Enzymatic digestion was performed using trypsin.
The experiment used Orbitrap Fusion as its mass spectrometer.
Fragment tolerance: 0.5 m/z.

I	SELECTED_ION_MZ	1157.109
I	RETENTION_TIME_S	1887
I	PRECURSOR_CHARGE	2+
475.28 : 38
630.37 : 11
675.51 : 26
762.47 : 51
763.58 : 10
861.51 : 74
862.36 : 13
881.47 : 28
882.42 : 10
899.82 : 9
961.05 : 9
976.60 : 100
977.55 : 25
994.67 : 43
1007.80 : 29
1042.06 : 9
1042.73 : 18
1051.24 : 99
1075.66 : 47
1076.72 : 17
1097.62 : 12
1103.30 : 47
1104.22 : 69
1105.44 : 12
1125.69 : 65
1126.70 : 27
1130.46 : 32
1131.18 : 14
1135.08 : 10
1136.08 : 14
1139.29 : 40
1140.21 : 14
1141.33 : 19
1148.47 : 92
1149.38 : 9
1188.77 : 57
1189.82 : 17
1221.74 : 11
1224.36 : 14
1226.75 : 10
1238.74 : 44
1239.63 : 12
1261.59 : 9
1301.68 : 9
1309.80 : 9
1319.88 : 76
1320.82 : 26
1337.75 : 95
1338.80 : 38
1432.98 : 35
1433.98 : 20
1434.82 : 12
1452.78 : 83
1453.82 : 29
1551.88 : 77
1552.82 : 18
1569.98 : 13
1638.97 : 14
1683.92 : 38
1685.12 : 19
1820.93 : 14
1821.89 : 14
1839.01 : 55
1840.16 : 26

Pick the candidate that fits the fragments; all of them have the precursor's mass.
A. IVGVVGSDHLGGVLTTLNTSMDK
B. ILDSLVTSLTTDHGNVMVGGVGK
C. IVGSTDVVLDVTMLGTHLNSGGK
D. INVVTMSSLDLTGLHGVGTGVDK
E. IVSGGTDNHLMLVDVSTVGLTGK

Select E (IVSGGTDNHLMLVDVSTVGLTGK). Looking at matched b and y ions, we get 3 for A, 3 for B, 1 for C, 4 for D and 24 for E.

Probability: 0.99
Ion assignments: [(475.28, "y5"), (630.37, "b7"), (675.51, "y7"), (762.47, "y8"), (763.58, "y8 isotope"), (861.51, "y9"), (862.36, "y9 isotope"), (881.47, "b9"), (882.42, "b9 isotope"), (976.60, "y10"), (994.67, "b10"), (1007.80, "y20^2"), (1042.06, "y21-H2O^2"), (1051.24, "y21^2"), (1075.66, "y11"), (1076.72, "y11 isotope"), (1097.62, "a11"), (1125.69, "b11"), (1126.70, "b11 isotope"), (1148.47, "parent-H2O^2"), (1188.77, "y12"), (1189.82, "y12 isotope"), (1221.74, "b12-NH3"), (1238.74, "b12"), (1239.63, "b12 isotope"), (1301.68, "y13-H2O"), (1309.80, "a13"), (1319.88, "y13"), (1320.82, "y13 isotope"), (1337.75, "b13"), (1338.80, "b13 isotope"), (1432.98, "y14"), (1433.98, "y14 isotope"), (1452.78, "b14"), (1453.82, "b14 isotope"), (1551.88, "b15"), (1552.82, "b15 isotope"), (1569.98, "y15"), (1638.97, "b16"), (1683.92, "y16"), (1820.93, "b18-H2O"), (1821.89, "b18-H2O isotope"), (1839.01, "b18"), (1840.16, "b18 isotope")]